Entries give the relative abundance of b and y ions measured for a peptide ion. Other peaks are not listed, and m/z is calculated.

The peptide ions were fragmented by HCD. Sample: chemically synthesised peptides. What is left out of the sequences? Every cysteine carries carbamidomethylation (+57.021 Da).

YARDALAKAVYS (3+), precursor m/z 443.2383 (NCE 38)
[106.05,100%] y1
[761.39,78%] b7
[480.77,73%] b9++
[577.27,56%] b5
[506.24,51%] b4
[690.36,45%] b6
[889.49,26%] b8
[269.11,22%] y2
[391.21,14%] b3
[530.30,9%] b10++
[445.25,8%] b8++
[638.35,8%] y6
[235.11,7%] b2
[253.62,7%] b4++
[960.53,5%] b9
[567.31,4%] y5
[289.14,1%] b5++

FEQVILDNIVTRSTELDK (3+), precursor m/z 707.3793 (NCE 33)
[808.94,100%] b14++
[752.40,98%] y13++
[405.18,68%] b3
[277.12,58%] b2
[695.86,55%] y12++
[858.48,52%] y15++
[638.35,45%] y11++
[262.14,32%] y2
[1048.56,31%] y9
[147.11,29%] y1
[922.51,26%] y16++
[375.22,22%] y3
[504.25,19%] b4
[949.49,18%] y8
[1390.72,15%] y12
[1503.80,13%] y13
[1275.69,12%] y11
[1161.65,7%] y10
[524.79,6%] y9++
[692.35,6%] y6
[848.45,6%] y7
[987.03,6%] y17++
[617.33,5%] b5
[581.33,4%] y10++
[845.44,4%] b7
[1616.89,4%] y14
[605.31,3%] y5
[475.25,2%] y8++

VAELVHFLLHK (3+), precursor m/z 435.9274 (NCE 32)
[794.47,100%] y6
[603.85,95%] y10++
[397.74,92%] y6++
[657.41,79%] y5
[284.17,65%] y2
[171.11,63%] b2
[147.11,56%] y1
[568.33,41%] y9++
[447.27,37%] y7++
[893.54,36%] y7
[503.81,34%] y8++
[397.26,30%] y3
[510.34,30%] y4
[512.31,14%] b5
[1006.62,13%] y8
[413.24,10%] b4
[300.16,9%] b3
[649.37,9%] b6
[580.33,3%] b10++
[325.19,2%] b6++
[909.52,2%] b8

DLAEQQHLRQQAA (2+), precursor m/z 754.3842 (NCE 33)
[229.12,100%] b2
[823.45,87%] y7
[573.31,75%] y5
[300.16,71%] b3
[686.39,64%] y6
[674.34,59%] b11++
[951.51,50%] y8
[640.33,34%] y11++
[1079.57,34%] y9
[546.28,30%] b9++
[709.86,26%] b12++
[610.31,24%] b10++
[822.37,23%] b7
[429.20,21%] b4
[1208.61,19%] y10
[604.81,17%] y10++
[1279.65,15%] y11
[557.26,13%] b5
[685.32,13%] b6
[1091.56,13%] b9
[696.87,11%] y12++
[540.29,9%] y9++
[161.09,8%] y2

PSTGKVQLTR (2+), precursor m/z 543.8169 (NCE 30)
[495.29,100%] y9++
[616.38,66%] y5
[451.77,59%] y8++
[517.31,50%] y4
[902.54,47%] y8
[801.49,46%] y7
[175.12,31%] y1
[185.09,24%] b2
[471.26,15%] b5
[744.47,15%] y6
[389.25,13%] y3
[912.51,13%] b9
[401.25,11%] y7++
[276.17,9%] y2
[286.14,9%] b3
[570.32,8%] b6
[372.74,7%] y6++
[343.16,6%] b4
[698.38,3%] b7
[811.47,3%] b8

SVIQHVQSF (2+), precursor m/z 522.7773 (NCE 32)
[166.09,100%] y1
[187.11,41%] b2
[253.12,40%] y2
[858.45,36%] y7
[617.30,30%] y5
[664.38,19%] b6
[792.44,13%] b7
[565.31,12%] b5
[745.36,9%] y6
[479.26,6%] y8++

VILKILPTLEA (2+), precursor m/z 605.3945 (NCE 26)
[991.69,100%] b9
[680.51,93%] b6
[878.61,92%] b8
[530.28,80%] y5
[213.16,38%] b2
[997.63,36%] y9
[219.10,29%] y2
[567.42,29%] b5
[439.81,13%] b8++
[332.18,12%] y3
[496.35,11%] b9++
[326.24,10%] b3
[560.87,9%] b10++
[884.55,9%] y8
[454.34,8%] b4
[643.37,8%] y6
[777.56,7%] b7
[389.28,5%] b7++
[1110.71,2%] y10
[1120.73,2%] b10

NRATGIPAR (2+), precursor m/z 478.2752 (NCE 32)
[613.34,100%] b6
[175.12,90%] y1
[685.40,84%] y7
[614.36,63%] y6
[343.21,42%] y3
[781.43,42%] b8
[513.31,29%] y5
[271.15,22%] b2
[500.26,18%] b5
[421.25,6%] y8++
[710.39,4%] b7

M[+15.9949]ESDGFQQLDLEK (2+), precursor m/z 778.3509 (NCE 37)
[277.09,100%] b2
[504.27,82%] y4
[147.11,69%] y1
[617.35,62%] y5
[389.24,59%] y3
[1077.56,43%] y9
[745.41,38%] y6
[276.16,37%] y2
[1192.58,33%] y10
[364.12,29%] b3
[873.47,26%] y7
[1020.54,23%] y8
[1279.62,18%] y11

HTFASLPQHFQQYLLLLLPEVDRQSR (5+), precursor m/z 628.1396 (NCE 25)
[606.84,100%] y10++
[719.92,92%] y12++
[663.38,86%] y11++
[493.75,67%] y8++
[711.85,62%] b12++
[793.38,57%] b13++
[550.30,46%] y9++
[849.92,42%] b14++
[906.47,31%] b15++
[776.46,17%] y13++
[529.26,12%] b13+++
[963.01,9%] b16++
[474.90,8%] b12+++
[566.95,8%] b14+++
[647.82,8%] b11++
[604.65,6%] b15+++
[827.45,6%] y20+++
[329.51,5%] y8+++
[442.59,5%] y11+++
[642.34,5%] b16+++
[657.34,5%] b6
[544.25,4%] b5
[239.11,3%] b2
[480.28,3%] y12+++
[546.31,3%] y4
[858.00,3%] y14++
[1019.55,3%] b17++
[367.20,2%] y9+++
[680.04,2%] b17+++

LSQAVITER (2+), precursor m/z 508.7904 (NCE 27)
[688.40,100%] y6
[518.29,82%] y4
[617.36,73%] y5
[816.46,44%] y7
[405.21,39%] y3
[903.49,38%] y8
[400.22,36%] b4
[408.73,24%] y7++
[201.12,20%] b2
[329.18,13%] b3
[452.25,11%] y8++
[499.29,11%] b5
[175.12,6%] y1
[304.16,6%] y2
[259.65,2%] y4++
[309.18,2%] y5++
[612.37,2%] b6

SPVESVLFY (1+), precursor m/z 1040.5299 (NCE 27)
[712.39,100%] b7
[599.30,92%] b6
[413.20,61%] b4
[859.46,46%] b8
[500.24,44%] b5
[284.16,15%] b3
[329.15,13%] y2
[185.09,7%] b2

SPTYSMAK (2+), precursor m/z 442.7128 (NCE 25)
[399.20,100%] y7++
[700.33,54%] y6
[185.09,25%] b2
[599.29,23%] y5
[436.22,17%] y4
[797.39,6%] y7
[147.11,5%] y1
[350.67,5%] y6++
[218.15,4%] y2
[286.14,3%] b3
[349.19,3%] y3

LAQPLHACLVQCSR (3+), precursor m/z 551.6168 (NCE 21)
[670.83,100%] y11++
[552.31,40%] b10++
[734.86,40%] y12++
[770.38,33%] y13++
[185.13,22%] b2
[550.24,15%] y4
[313.19,13%] b3
[649.31,5%] y5
[565.76,4%] y9++
[422.18,3%] y3
[502.77,3%] b9++
[275.62,2%] y4++
[325.16,2%] y5++
[762.39,2%] y6
[446.23,1%] b8++
[622.31,1%] y10++
[922.42,1%] y7
[1004.53,1%] b9